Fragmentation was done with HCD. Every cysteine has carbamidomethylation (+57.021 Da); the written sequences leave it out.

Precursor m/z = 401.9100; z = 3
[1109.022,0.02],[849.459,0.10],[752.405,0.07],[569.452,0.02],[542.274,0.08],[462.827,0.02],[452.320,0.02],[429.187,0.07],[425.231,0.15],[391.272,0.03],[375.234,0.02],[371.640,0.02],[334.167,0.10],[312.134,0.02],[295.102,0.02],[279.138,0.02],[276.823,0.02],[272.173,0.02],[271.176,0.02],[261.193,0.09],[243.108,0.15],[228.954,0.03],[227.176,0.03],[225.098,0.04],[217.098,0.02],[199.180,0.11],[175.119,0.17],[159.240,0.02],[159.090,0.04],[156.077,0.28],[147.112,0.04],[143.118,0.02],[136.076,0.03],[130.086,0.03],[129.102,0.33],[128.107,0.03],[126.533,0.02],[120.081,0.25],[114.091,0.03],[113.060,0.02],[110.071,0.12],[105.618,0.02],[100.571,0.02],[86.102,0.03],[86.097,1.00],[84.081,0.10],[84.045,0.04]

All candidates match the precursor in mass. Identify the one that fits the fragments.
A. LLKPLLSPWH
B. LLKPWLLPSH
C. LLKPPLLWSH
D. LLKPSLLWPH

C, peptide LLKPPLLWSH.

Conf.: fairly high
Matched peaks: immonium K-NH3 at 84.081; immonium L/I at 86.097; immonium H at 110.071; y1 at 156.077; immonium W at 159.090; a2 at 199.180; y2-H2O at 225.098; b2 at 227.176; y2 at 243.108; y7^2+ at 425.231; y3 at 429.187; b4 at 452.320; y4 at 542.274; y6 at 752.405; y7 at 849.459